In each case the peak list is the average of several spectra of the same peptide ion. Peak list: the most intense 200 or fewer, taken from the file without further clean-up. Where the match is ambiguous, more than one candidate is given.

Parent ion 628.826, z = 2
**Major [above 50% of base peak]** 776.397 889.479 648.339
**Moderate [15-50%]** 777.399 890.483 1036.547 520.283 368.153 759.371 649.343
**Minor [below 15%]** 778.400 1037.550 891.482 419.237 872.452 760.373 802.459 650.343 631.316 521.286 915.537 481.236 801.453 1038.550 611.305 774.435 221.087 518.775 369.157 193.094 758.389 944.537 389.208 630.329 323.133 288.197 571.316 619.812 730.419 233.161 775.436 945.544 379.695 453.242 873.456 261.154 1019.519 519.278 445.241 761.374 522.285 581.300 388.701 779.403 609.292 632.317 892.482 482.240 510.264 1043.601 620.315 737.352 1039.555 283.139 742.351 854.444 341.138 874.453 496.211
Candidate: GYFLQQTMLR
Probability: 99%
Modifications: none | Chemical formula: C57H89N15O15S | Monoisotopic mass: 1255.6383 Da | Matched intensity: 89% | Backbone bonds with an ion: 7 of 9 | Stretches of unproven order: G1-Y2, L9-R10
Fragment annotation: 288.197 (y2), 419.237 (y3), 520.283 (y4), 648.339 (y5), 776.397 (y6), 388.701 (y6^2), 889.479 (y7), 445.241 (y7^2), 1036.547 (y8), 518.775 (y8^2), 221.087 (b2), 368.153 (b3), 481.236 (b4), 609.292 (b5), 737.352 (b6), 631.316 (y5-NH3), 758.389 (y6-H2O), 759.371 (y6-NH3), 379.695 (y6-H2O^2), 872.452 (y7-NH3), 1019.519 (y8-NH3), 510.264 (y8-NH3^2), 193.094 (a2), 453.242 (a4), 581.300 (a5), 619.812 (parent-H2O^2), 233.161 (FL-CO internal), 261.154 (FL internal), 389.208 (FLQ internal), 369.157 (b3 M+1), 482.240 (b4 M+1), 519.278 (y8^2 M+1), 521.286 (y4 M+1), 522.285 (y4 M+2), 620.315 (parent-H2O^2 M+1), 632.317 (y5-NH3 M+1), 649.343 (y5 M+1), 650.343 (y5 M+2), 760.373 (y6-NH3 M+1), 761.374 (y6-NH3 M+2), 777.399 (y6 M+1), 778.400 (y6 M+2), 779.403 (y6 M+3), 873.456 (y7-NH3 M+1), 874.453 (y7-NH3 M+2), 890.483 (y7 M+1), 891.482 (y7 M+2), 892.482 (y7 M+3), 1037.550 (y8 M+1), 1038.550 (y8 M+2), 1039.555 (y8 M+3)

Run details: The sample material stems from Zea mays. Fragmentation = CID.